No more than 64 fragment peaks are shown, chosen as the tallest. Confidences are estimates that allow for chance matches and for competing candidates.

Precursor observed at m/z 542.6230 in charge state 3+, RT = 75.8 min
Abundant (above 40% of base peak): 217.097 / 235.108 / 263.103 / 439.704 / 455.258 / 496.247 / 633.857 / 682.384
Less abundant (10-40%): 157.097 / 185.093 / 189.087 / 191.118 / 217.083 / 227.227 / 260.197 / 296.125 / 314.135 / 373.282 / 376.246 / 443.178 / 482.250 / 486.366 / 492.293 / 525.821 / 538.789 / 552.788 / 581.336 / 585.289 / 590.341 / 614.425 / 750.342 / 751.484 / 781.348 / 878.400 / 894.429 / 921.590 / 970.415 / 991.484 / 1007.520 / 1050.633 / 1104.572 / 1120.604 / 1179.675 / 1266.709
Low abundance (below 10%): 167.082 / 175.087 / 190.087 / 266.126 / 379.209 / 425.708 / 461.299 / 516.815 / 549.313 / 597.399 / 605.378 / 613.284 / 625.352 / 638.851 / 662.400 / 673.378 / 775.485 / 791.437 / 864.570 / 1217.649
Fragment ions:
260.20 y2
373.28 y3
486.37 y4
614.43 y5
751.48 y6
376.25 y6++
864.57 y7
921.59 y8
461.30 y8++
1050.63 y9
525.82 y9++
1179.68 y10
590.34 y10++
1266.71 y11
633.86 y11++
682.38 y12++
455.26 y12+++
263.10 b2
597.40 y5-NH3
516.82 y9-H2O++
581.34 y10-H2O++
673.38 y12-H2O++
235.11 a2
157.10 internal PS-CO
167.08 internal PS-H2O
185.09 internal PS
189.09 internal SE-CO
217.08 internal SE
266.13 internal HQ
296.13 internal PSE-H2O
314.14 internal PSE
379.21 internal LHQ
443.18 internal PSEE
492.29 internal LHQI
613.28 internal PSEEGL
Likeliest peptide: FDPSEEGLHQILIK, confident
Modified residues: none
Chemical formula: C74H116N18O23
Intensity explained: 58%
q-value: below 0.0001
Neutral mass: 1624.847 Da
Residues the ladder does not order: F1-D2, I13-K14

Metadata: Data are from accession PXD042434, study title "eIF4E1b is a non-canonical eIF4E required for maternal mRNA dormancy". Organism of origin: Danio rerio. Proteolysis was carried out with trypsin. Fragmentation = HCD.